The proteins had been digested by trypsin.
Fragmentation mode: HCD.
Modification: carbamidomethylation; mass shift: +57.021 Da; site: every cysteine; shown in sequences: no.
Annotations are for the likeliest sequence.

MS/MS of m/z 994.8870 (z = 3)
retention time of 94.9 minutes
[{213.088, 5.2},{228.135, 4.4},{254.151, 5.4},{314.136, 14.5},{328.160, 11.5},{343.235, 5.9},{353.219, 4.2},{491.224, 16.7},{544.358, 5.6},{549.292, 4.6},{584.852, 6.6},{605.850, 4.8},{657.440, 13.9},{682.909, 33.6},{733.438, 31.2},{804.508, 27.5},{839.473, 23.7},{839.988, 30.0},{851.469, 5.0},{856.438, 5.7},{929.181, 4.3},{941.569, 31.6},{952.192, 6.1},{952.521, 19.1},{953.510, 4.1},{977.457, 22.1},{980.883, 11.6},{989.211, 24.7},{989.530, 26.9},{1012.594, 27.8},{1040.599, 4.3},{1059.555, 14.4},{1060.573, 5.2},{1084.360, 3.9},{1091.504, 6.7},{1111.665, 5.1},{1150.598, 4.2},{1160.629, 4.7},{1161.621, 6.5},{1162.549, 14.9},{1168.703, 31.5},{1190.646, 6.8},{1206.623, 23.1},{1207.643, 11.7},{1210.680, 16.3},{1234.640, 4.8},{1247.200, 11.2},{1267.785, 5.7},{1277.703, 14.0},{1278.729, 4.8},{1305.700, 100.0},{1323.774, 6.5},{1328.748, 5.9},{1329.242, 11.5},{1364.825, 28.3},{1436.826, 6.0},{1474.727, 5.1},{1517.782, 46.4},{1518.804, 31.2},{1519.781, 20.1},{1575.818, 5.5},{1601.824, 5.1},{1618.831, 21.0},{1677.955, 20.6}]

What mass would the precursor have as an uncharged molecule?
Taking the proton mass 1.00728 off the m/z and then multiplying by 3 gives 2981.639 Da.

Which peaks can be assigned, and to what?
ion	m/z
y4	544.358
y5 +L	657.440
y6 +F	804.508
y7 +H	941.569
y8 +A	1012.594
y9 +V	1111.665
y10 +G	1168.703
y10^2+	584.852
y11 +V	1267.785
y12 +P	1364.825
y12^2+	682.909
y13^2+ +T	733.438
y15 +PD	1677.955
y15^2+	839.473
b3 +(carb)-GVQ	328.160
b4 +Y	491.224
b9	1059.555
b10 +F	1206.623
b11 +V	1305.700
b13 +PD	1517.782
b14 +T	1618.831
y19-NH3^2+	1060.573
b14-NH3	1601.824
a11	1277.703
precursor-NH3^3+	989.211
int(PD)	213.088
int(VQ)	228.135
int(PVG)	254.151
int(PDT)	314.136
int(PVGV)	353.219

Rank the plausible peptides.
(carb)-GVQYLIERGFVPDTPVGVAHFLLQRK (99%)

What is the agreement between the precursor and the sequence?
The m/z calculates to 994.8819, so the error is +5.1 ppm.